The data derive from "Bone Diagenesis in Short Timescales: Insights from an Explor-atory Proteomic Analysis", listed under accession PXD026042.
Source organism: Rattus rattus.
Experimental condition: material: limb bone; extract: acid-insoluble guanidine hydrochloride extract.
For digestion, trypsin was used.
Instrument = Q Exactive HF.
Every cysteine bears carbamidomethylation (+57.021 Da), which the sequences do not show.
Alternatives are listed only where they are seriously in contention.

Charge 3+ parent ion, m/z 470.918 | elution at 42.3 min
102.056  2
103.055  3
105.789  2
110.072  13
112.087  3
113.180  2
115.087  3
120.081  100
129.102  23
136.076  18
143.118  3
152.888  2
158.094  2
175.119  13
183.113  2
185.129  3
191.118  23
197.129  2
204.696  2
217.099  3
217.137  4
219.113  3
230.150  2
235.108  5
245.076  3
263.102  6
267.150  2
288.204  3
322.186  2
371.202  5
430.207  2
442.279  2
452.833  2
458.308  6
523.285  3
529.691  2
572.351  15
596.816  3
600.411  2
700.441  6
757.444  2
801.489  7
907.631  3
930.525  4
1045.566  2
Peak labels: 175.119 y1 | 288.204 y2 | 458.308 y4 | 572.351 y5 | 700.441 y6 | 801.489 y7 | 930.525 y8 | 1045.566 y9 | 523.285 y9²⁺ | 596.816 y10²⁺ | 219.113 b2 | 158.094 y1-NH3 | 191.118 a2 | 230.150 TK internal | 235.108 FD-CO internal | 245.076 DE internal | 263.102 FD internal | 102.056 imm. E | 112.087 imm. R-NH3 | 120.081 imm. F
Putative peptide: AFFDETKNGILR (0.99)
PTMs: none
Calculated monoisotopic mass: 1409.7303 Da
Intensity explained: 66%
Bond coverage: 9 of 11
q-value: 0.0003
Residues whose order the peaks leave open: A1-F2, G9-I10